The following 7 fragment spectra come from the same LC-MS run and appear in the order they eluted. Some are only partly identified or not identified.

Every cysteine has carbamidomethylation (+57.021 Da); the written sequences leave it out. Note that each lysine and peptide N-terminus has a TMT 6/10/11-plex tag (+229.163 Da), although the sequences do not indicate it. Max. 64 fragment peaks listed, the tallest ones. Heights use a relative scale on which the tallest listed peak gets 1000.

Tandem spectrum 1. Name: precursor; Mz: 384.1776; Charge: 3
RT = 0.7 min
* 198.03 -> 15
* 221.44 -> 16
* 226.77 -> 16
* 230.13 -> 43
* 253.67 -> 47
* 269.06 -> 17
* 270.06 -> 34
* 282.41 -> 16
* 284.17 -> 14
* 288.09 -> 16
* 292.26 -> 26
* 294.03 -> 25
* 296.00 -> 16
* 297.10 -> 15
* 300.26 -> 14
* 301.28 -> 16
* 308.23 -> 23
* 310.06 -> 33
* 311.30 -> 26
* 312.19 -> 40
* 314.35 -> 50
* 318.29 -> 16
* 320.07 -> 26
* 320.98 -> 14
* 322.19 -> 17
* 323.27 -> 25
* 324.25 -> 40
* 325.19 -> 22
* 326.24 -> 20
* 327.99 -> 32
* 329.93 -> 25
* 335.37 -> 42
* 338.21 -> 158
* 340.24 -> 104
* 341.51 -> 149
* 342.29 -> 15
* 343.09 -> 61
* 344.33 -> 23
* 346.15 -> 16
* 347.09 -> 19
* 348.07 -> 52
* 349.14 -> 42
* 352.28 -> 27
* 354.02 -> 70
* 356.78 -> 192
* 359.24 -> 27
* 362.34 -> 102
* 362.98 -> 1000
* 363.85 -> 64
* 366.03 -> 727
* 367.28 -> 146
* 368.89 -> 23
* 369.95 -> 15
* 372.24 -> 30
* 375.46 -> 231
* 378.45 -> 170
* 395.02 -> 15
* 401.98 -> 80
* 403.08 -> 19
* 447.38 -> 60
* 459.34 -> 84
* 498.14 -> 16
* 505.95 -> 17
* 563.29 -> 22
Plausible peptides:
1. EM[Oxidation]GEM[Oxidation]HR (confidence 90%)
Fragment annotation:
* 198.03 -> 15 "?"
* 221.44 -> 16 "?"
* 226.77 -> 16 "?"
* 230.13 -> 43 "?"
* 253.67 -> 47 "?"
* 269.06 -> 17 "?"
* 270.06 -> 34 "?"
* 282.41 -> 16 "?"
* 284.17 -> 14 "?"
* 288.09 -> 16 "?"
* 292.26 -> 26 "?"
* 294.03 -> 25 "?"
* 296.00 -> 16 "?"
* 297.10 -> 15 "?"
* 300.26 -> 14 "?"
* 301.28 -> 16 "?"
* 308.23 -> 23 "?"
* 310.06 -> 33 "?"
* 311.30 -> 26 "?"
* 312.19 -> 40 "y2+"
* 314.35 -> 50 "?"
* 318.29 -> 16 "?"
* 320.07 -> 26 "?"
* 320.98 -> 14 "?"
* 322.19 -> 17 "?"
* 323.27 -> 25 "?"
* 324.25 -> 40 "?"
* 325.19 -> 22 "?"
* 326.24 -> 20 "?"
* 327.99 -> 32 "?"
* 329.93 -> 25 "?"
* 335.37 -> 42 "?"
* 338.21 -> 158 "?"
* 340.24 -> 104 "?"
* 341.51 -> 149 "?"
* 342.29 -> 15 "?"
* 343.09 -> 61 "?"
* 344.33 -> 23 "?"
* 346.15 -> 16 "?"
* 347.09 -> 19 "?"
* 348.07 -> 52 "?"
* 349.14 -> 42 "?"
* 352.28 -> 27 "?"
* 354.02 -> 70 "?"
* 356.78 -> 192 "?"
* 359.24 -> 27 "b1+"
* 362.34 -> 102 "?"
* 362.98 -> 1000 "?"
* 363.85 -> 64 "?"
* 366.03 -> 727 "?"
* 367.28 -> 146 "?"
* 368.89 -> 23 "?"
* 369.95 -> 15 "?"
* 372.24 -> 30 "?"
* 375.46 -> 231 "?"
* 378.45 -> 170 "precursor-H2O+++"
* 395.02 -> 15 "?"
* 401.98 -> 80 "?"
* 403.08 -> 19 "?"
* 447.38 -> 60 "?"
* 459.34 -> 84 "y3+"
* 498.14 -> 16 "?"
* 505.95 -> 17 "?"
* 563.29 -> 22 "b3+"

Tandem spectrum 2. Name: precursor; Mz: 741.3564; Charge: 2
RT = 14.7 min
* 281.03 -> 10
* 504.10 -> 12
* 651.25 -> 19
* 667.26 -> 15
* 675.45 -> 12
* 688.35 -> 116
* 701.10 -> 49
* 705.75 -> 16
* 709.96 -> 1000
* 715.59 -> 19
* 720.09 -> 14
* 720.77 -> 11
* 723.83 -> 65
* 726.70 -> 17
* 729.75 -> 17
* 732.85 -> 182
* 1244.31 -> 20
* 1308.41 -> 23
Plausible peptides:
1. INQM[Oxidation]VCNSDR (confidence 60%)
Fragment annotation: none made

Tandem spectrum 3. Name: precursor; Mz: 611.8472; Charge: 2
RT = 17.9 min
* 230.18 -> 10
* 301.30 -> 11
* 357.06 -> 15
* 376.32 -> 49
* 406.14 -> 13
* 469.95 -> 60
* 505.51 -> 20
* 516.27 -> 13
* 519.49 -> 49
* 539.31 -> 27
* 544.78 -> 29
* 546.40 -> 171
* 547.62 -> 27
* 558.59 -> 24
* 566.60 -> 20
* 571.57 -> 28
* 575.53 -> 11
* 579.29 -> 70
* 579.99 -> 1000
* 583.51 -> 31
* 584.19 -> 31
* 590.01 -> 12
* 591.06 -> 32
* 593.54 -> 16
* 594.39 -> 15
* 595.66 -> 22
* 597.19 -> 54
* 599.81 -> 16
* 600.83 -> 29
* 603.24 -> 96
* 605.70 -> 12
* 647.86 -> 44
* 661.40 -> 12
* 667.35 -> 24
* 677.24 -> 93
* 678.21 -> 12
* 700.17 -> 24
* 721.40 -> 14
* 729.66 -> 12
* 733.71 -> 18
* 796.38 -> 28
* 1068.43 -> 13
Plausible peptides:
1. ANM[Oxidation]DGLK (confidence 90%)
Fragment annotation:
* 230.18 -> 10 "?"
* 301.30 -> 11 "?"
* 357.06 -> 15 "?"
* 376.32 -> 49 "y1+"
* 406.14 -> 13 "?"
* 469.95 -> 60 "?"
* 505.51 -> 20 "?"
* 516.27 -> 13 "?"
* 519.49 -> 49 "?"
* 539.31 -> 27 "?"
* 544.78 -> 29 "?"
* 546.40 -> 171 "y3+"
* 547.62 -> 27 "?"
* 558.59 -> 24 "?"
* 566.60 -> 20 "?"
* 571.57 -> 28 "?"
* 575.53 -> 11 "?"
* 579.29 -> 70 "?"
* 579.99 -> 1000 "?"
* 583.51 -> 31 "?"
* 584.19 -> 31 "?"
* 590.01 -> 12 "?"
* 591.06 -> 32 "?"
* 593.54 -> 16 "?"
* 594.39 -> 15 "?"
* 595.66 -> 22 "?"
* 597.19 -> 54 "?"
* 599.81 -> 16 "?"
* 600.83 -> 29 "?"
* 603.24 -> 96 "?"
* 605.70 -> 12 "?"
* 647.86 -> 44 "?"
* 661.40 -> 12 "?"
* 667.35 -> 24 "?"
* 677.24 -> 93 "b4+"
* 678.21 -> 12 "b4+ 13C"
* 700.17 -> 24 "?"
* 721.40 -> 14 "?"
* 729.66 -> 12 "?"
* 733.71 -> 18 "?"
* 796.38 -> 28 "?"
* 1068.43 -> 13 "?"

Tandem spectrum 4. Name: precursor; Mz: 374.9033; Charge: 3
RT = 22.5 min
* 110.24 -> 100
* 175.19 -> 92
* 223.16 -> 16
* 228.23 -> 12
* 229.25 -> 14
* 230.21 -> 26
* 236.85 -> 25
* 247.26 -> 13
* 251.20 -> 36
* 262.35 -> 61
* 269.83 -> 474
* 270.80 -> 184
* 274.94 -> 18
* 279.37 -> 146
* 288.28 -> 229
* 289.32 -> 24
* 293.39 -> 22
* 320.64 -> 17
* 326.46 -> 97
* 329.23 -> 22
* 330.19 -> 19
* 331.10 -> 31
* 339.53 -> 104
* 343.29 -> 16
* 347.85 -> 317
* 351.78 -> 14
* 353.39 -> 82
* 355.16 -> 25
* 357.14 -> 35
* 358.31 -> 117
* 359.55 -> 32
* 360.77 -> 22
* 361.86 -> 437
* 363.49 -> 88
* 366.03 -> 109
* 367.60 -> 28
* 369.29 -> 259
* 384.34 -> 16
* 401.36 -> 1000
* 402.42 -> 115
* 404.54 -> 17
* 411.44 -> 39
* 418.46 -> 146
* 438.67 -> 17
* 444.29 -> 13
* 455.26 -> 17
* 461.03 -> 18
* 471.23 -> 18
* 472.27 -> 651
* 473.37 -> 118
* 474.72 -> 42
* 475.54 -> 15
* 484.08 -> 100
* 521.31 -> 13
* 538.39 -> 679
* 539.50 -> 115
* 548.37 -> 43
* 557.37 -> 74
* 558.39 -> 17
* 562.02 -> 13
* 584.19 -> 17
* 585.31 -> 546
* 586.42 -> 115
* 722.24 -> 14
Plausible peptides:
1. QNIHLIR (confidence 99%)
Fragment annotation:
* 110.24 -> 100 "imm H"
* 175.19 -> 92 "y1+"
* 223.16 -> 16 "?"
* 228.23 -> 12 "?"
* 229.25 -> 14 "?"
* 230.21 -> 26 "?"
* 236.85 -> 25 "?"
* 247.26 -> 13 "?"
* 251.20 -> 36 "?"
* 262.35 -> 61 "?"
* 269.83 -> 474 "y4++"
* 270.80 -> 184 "?"
* 274.94 -> 18 "?"
* 279.37 -> 146 "?"
* 288.28 -> 229 "y2+"
* 289.32 -> 24 "?"
* 293.39 -> 22 "?"
* 320.64 -> 17 "?"
* 326.46 -> 97 "y5++"
* 329.23 -> 22 "?"
* 330.19 -> 19 "?"
* 331.10 -> 31 "?"
* 339.53 -> 104 "?"
* 343.29 -> 16 "?"
* 347.85 -> 317 "?"
* 351.78 -> 14 "?"
* 353.39 -> 82 "?"
* 355.16 -> 25 "?"
* 357.14 -> 35 "?"
* 358.31 -> 117 "b1+"
* 359.55 -> 32 "?"
* 360.77 -> 22 "?"
* 361.86 -> 437 "b4++"
* 363.49 -> 88 "?"
* 366.03 -> 109 "?"
* 367.60 -> 28 "?"
* 369.29 -> 259 "precursor-H2O+++"
* 384.34 -> 16 "?"
* 401.36 -> 1000 "y3+"
* 402.42 -> 115 "y3+ 13C"
* 404.54 -> 17 "?"
* 411.44 -> 39 "?"
* 418.46 -> 146 "b5++"
* 438.67 -> 17 "?"
* 444.29 -> 13 "?"
* 455.26 -> 17 "?"
* 461.03 -> 18 "?"
* 471.23 -> 18 "?"
* 472.27 -> 651 "b2+"
* 473.37 -> 118 "b2+ 13C"
* 474.72 -> 42 "?"
* 475.54 -> 15 "?"
* 484.08 -> 100 "?"
* 521.31 -> 13 "?"
* 538.39 -> 679 "y4+"
* 539.50 -> 115 "y4+ 13C"
* 548.37 -> 43 "?"
* 557.37 -> 74 "a3+"
* 558.39 -> 17 "?"
* 562.02 -> 13 "?"
* 584.19 -> 17 "?"
* 585.31 -> 546 "b3+"
* 586.42 -> 115 "b3+ 13C"
* 722.24 -> 14 "?"

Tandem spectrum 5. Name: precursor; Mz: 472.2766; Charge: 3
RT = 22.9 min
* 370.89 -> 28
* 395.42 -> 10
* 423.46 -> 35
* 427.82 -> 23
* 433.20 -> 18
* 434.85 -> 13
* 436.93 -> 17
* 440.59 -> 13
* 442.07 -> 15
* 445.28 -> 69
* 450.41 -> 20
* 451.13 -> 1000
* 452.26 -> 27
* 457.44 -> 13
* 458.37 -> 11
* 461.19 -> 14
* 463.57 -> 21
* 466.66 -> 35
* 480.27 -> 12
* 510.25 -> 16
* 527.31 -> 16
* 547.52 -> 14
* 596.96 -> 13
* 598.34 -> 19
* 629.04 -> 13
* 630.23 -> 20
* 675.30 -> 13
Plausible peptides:
1. AM[Oxidation]LNNVVRPR (confidence 90%)
Fragment annotation:
* 370.89 -> 28 "y6++"
* 395.42 -> 10 "?"
* 423.46 -> 35 "?"
* 427.82 -> 23 "y7++"
* 433.20 -> 18 "?"
* 434.85 -> 13 "?"
* 436.93 -> 17 "?"
* 440.59 -> 13 "?"
* 442.07 -> 15 "?"
* 445.28 -> 69 "?"
* 450.41 -> 20 "?"
* 451.13 -> 1000 "?"
* 452.26 -> 27 "?"
* 457.44 -> 13 "?"
* 458.37 -> 11 "?"
* 461.19 -> 14 "?"
* 463.57 -> 21 "?"
* 466.66 -> 35 "?"
* 480.27 -> 12 "?"
* 510.25 -> 16 "?"
* 527.31 -> 16 "?"
* 547.52 -> 14 "?"
* 596.96 -> 13 "?"
* 598.34 -> 19 "?"
* 629.04 -> 13 "?"
* 630.23 -> 20 "?"
* 675.30 -> 13 "?"

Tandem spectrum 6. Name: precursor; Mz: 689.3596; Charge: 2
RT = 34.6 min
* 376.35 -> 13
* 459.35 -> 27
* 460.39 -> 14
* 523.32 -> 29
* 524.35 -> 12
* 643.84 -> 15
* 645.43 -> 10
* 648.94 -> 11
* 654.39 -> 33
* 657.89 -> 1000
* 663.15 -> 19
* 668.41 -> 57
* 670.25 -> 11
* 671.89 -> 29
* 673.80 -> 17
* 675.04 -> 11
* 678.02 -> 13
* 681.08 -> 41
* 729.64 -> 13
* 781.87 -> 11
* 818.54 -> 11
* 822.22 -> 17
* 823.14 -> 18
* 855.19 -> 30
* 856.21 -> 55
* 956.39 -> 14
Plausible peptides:
1. EYFADM[Oxidation]K (confidence 85%)
2. EFSDFM[Oxidation]K (confidence 5%)
More than one sequence is compatible with the scan.
Fragment annotation for the first candidate:
* 376.35 -> 13 "?"
* 459.35 -> 27 "?"
* 460.39 -> 14 "?"
* 523.32 -> 29 "y2+"
* 524.35 -> 12 "y2+ 13C"
* 643.84 -> 15 "?"
* 645.43 -> 10 "?"
* 648.94 -> 11 "?"
* 654.39 -> 33 "?"
* 657.89 -> 1000 "?"
* 663.15 -> 19 "?"
* 668.41 -> 57 "?"
* 670.25 -> 11 "?"
* 671.89 -> 29 "?"
* 673.80 -> 17 "?"
* 675.04 -> 11 "?"
* 678.02 -> 13 "?"
* 681.08 -> 41 "precursor-NH3++"
* 729.64 -> 13 "?"
* 781.87 -> 11 "?"
* 818.54 -> 11 "?"
* 822.22 -> 17 "?"
* 823.14 -> 18 "?"
* 855.19 -> 30 "b5+"
* 856.21 -> 55 "y5+"
* 956.39 -> 14 "?"

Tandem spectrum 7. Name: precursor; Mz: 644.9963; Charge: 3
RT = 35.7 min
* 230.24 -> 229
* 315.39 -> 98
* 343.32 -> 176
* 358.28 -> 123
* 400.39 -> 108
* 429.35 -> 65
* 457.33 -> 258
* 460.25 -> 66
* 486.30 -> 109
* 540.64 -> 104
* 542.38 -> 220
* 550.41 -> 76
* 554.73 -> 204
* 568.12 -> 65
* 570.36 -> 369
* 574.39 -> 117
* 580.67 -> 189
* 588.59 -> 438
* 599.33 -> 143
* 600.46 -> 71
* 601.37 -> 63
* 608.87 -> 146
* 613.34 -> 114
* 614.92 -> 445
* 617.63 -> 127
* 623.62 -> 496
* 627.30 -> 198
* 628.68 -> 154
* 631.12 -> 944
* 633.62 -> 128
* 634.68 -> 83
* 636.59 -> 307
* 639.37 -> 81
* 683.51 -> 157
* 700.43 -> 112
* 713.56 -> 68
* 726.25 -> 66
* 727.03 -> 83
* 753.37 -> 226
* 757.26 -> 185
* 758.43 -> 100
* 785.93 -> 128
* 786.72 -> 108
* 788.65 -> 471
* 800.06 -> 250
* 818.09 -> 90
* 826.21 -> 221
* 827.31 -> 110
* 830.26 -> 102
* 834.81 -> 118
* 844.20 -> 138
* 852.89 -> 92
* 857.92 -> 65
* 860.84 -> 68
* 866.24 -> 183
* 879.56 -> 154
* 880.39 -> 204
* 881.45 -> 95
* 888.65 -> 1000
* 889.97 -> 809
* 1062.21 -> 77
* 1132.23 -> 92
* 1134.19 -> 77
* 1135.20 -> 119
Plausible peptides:
1. QAGLTGPPRPCSFCR (confidence 99%)
Fragment annotation:
* 230.24 -> 229 "?"
* 315.39 -> 98 "?"
* 343.32 -> 176 "?"
* 358.28 -> 123 "b1+"
* 400.39 -> 108 "?"
* 429.35 -> 65 "b2+"
* 457.33 -> 258 "?"
* 460.25 -> 66 "?"
* 486.30 -> 109 "b3+"
* 540.64 -> 104 "y8++"
* 542.38 -> 220 "?"
* 550.41 -> 76 "?"
* 554.73 -> 204 "b9++"
* 568.12 -> 65 "?"
* 570.36 -> 369 "?"
* 574.39 -> 117 "?"
* 580.67 -> 189 "?"
* 588.59 -> 438 "y9++"
* 599.33 -> 143 "b4+"
* 600.46 -> 71 "b4+ 13C"
* 601.37 -> 63 "?"
* 608.87 -> 146 "?"
* 613.34 -> 114 "?"
* 614.92 -> 445 "?"
* 617.63 -> 127 "y10++"
* 623.62 -> 496 "?"
* 627.30 -> 198 "?"
* 628.68 -> 154 "?"
* 631.12 -> 944 "?"
* 633.62 -> 128 "?"
* 634.68 -> 83 "?"
* 636.59 -> 307 "?"
* 639.37 -> 81 "precursor-H2O+++"
* 683.51 -> 157 "?"
* 700.43 -> 112 "b5+"
* 713.56 -> 68 "?"
* 726.25 -> 66 "b12++"
* 727.03 -> 83 "?"
* 753.37 -> 226 "?"
* 757.26 -> 185 "b6+"
* 758.43 -> 100 "b6+ 13C"
* 785.93 -> 128 "?"
* 786.72 -> 108 "?"
* 788.65 -> 471 "y14++"
* 800.06 -> 250 "b13++"
* 818.09 -> 90 "?"
* 826.21 -> 221 "y6+"
* 827.31 -> 110 "y6+ 13C"
* 830.26 -> 102 "?"
* 834.81 -> 118 "?"
* 844.20 -> 138 "?"
* 852.89 -> 92 "?"
* 857.92 -> 65 "?"
* 860.84 -> 68 "?"
* 866.24 -> 183 "?"
* 879.56 -> 154 "?"
* 880.39 -> 204 "b14++"
* 881.45 -> 95 "?"
* 888.65 -> 1000 "?"
* 889.97 -> 809 "?"
* 1062.21 -> 77 "?"
* 1132.23 -> 92 "?"
* 1134.19 -> 77 "?"
* 1135.20 -> 119 "?"

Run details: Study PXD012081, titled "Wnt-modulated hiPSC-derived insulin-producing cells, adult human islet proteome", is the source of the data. In terms of species, the sample is from Homo sapiens. Sample conditions: run type: fraction series; material: hiPSC-derived pancreatic endocrine cells and adult pancreatic islets (mixed in TMT pool); extract: basic pH reversed-phase peptide fraction. Proteins were cut into peptides with trypsin. Recorded with CID fragmentation (instrument: Orbitrap Fusion). Fragment m/z values are accurate only to about 0.5.